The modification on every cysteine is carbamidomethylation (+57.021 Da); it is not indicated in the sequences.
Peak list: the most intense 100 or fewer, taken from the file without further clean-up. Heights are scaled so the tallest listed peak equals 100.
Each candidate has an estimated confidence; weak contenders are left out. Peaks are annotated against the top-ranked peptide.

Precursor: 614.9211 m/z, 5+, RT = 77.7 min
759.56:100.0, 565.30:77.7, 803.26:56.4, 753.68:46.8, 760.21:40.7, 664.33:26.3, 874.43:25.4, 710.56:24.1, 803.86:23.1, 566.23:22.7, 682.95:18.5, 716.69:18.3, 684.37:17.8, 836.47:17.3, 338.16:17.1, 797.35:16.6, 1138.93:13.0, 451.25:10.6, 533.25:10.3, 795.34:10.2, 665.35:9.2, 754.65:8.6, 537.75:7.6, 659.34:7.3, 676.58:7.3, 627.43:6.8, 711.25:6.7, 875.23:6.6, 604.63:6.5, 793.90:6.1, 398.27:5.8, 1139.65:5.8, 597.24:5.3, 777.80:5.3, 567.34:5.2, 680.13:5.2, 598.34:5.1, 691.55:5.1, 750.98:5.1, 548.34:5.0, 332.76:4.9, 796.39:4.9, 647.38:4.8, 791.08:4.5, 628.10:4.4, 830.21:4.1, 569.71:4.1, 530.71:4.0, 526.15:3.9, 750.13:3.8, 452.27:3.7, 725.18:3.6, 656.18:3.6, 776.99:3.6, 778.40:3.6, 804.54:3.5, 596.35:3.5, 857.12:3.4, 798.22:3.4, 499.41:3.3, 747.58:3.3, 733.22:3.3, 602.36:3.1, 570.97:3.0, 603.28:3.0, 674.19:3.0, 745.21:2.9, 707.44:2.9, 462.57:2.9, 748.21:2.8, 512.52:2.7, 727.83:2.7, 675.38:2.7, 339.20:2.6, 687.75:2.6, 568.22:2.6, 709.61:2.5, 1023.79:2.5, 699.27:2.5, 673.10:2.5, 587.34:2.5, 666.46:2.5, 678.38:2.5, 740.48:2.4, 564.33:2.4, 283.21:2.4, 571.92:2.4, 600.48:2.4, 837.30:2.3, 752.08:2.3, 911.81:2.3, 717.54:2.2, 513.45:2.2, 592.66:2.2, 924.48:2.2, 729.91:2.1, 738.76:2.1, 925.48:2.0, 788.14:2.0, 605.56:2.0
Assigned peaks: 338.16 -> y2, 451.25 -> y3, 452.27 -> y3 isotope, 565.30 -> y4, 566.23 -> y4 isotope, 664.33 -> y5, 665.35 -> y5 isotope, 682.95 -> b18+++, 716.69 -> b19+++, 795.34 -> y6, 796.39 -> y6 isotope, 803.26 -> b21+++, 836.47 -> b22+++, 874.43 -> b23+++, 924.48 -> y7, 1138.93 -> b20++
Proposed sequence: KIYADKLEQEKVATLEDATEMVNLYR 0.90
Mods: none
Chemical formula: C135H220N34O45S
Explained intensity: 37%
Cleavages seen: 7 of 25

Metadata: For digestion, trypsin was used. These are CID spectra acquired on LTQ Orbitrap Elite. Expect fragment mass errors of up to 0.5 m/z.